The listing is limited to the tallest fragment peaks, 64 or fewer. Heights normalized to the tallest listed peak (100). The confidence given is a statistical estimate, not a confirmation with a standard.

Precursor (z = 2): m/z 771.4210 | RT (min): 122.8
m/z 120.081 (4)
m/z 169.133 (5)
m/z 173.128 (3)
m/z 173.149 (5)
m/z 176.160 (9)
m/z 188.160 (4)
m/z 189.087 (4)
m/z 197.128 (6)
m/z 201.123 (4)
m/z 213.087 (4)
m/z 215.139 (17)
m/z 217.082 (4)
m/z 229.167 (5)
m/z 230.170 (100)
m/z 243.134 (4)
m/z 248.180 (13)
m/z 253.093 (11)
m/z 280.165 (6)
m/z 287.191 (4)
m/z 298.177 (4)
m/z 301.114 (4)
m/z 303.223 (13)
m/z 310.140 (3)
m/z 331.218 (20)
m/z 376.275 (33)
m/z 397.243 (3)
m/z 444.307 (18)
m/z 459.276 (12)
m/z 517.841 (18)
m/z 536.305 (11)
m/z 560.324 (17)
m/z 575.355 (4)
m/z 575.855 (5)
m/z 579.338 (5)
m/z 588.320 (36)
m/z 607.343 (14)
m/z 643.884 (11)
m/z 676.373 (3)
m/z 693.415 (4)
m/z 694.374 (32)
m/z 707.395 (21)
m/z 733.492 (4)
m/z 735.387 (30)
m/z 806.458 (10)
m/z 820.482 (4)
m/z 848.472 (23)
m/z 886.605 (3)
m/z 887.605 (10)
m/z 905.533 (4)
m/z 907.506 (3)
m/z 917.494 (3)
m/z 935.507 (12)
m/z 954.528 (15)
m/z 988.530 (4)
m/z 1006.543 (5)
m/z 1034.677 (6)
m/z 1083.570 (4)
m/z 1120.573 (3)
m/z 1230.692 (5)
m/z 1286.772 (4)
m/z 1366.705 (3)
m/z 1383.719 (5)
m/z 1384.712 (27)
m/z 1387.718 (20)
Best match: [TMT6plex]-TQEFLSAC[Carbamidomethyl]K[TMT6plex]
Confidence in the match: 0.99
Mods: a TMT 6/10/11-plex tag on the N-terminus, carbamidomethylation on C8 and a TMT 6/10/11-plex tag on K9
Formula: C62[13C]8H114N14[15N]2O20S
Explained intensity: 60%
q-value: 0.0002
Protein match: Syntaxin-5 (STX5, Q13190)
Position in protein: 61-69
Precursor neutral mass: 1540.827 Da
Explained peaks:
m/z 120.081 (4) [F immonium]
m/z 169.133 (5) [none]
m/z 173.128 (3) [internal LS-CO]
m/z 173.149 (5) [none]
m/z 176.160 (9) [none]
m/z 188.160 (4) [none]
m/z 189.087 (4) [none]
m/z 197.128 (6) [none]
m/z 201.123 (4) [internal LS]
m/z 213.087 (4) [none]
m/z 215.139 (17) [none]
m/z 217.082 (4) [none]
m/z 229.167 (5) [none]
m/z 230.170 (100) [intact tag]
m/z 243.134 (4) [none]
m/z 248.180 (13) [none]
m/z 253.093 (11) [none]
m/z 280.165 (6) [none]
m/z 287.191 (4) [none]
m/z 298.177 (4) [none]
m/z 301.114 (4) [none]
m/z 303.223 (13) [a1]
m/z 310.140 (3) [none]
m/z 331.218 (20) [b1]
m/z 376.275 (33) [y1]
m/z 397.243 (3) [none]
m/z 444.307 (18) [none]
m/z 459.276 (12) [b2]
m/z 517.841 (18) [none]
m/z 536.305 (11) [y2]
m/z 560.324 (17) [a3]
m/z 575.355 (4) [none]
m/z 575.855 (5) [none]
m/z 579.338 (5) [none]
m/z 588.320 (36) [b3]
m/z 607.343 (14) [y3]
m/z 643.884 (11) [none]
m/z 676.373 (3) [none]
m/z 693.415 (4) [none]
m/z 694.374 (32) [y4]
m/z 707.395 (21) [a4]
m/z 733.492 (4) [none]
m/z 735.387 (30) [b4]
m/z 806.458 (10) [none]
m/z 820.482 (4) [a5]
m/z 848.472 (23) [b5]
m/z 886.605 (3) [none]
m/z 887.605 (10) [none]
m/z 905.533 (4) [none]
m/z 907.506 (3) [a6]
m/z 917.494 (3) [b6-H2O]
m/z 935.507 (12) [b6]
m/z 954.528 (15) [y6]
m/z 988.530 (4) [b7-H2O]
m/z 1006.543 (5) [b7]
m/z 1034.677 (6) [none]
m/z 1083.570 (4) [y7]
m/z 1120.573 (3) [none]
m/z 1230.692 (5) [none]
m/z 1286.772 (4) [none]
m/z 1366.705 (3) [none]
m/z 1383.719 (5) [none]
m/z 1384.712 (27) [none]
m/z 1387.718 (20) [none]

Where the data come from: Derived from Homo sapiens. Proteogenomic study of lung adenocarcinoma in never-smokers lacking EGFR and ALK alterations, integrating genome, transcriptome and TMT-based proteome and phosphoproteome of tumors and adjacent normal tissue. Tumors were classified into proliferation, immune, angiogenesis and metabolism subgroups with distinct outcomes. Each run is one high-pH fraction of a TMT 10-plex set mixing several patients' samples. Recorded for this sample: material: lung tissue; clinical group: never-smoker lung adenocarcinoma without EGFR or ALK alteration; extract: tryptic peptides, high-pH reversed-phase fraction, global proteome; fraction: 3. Protease used: trypsin. The measurements used Q Exactive as the mass spectrometer and HCD for fragmentation.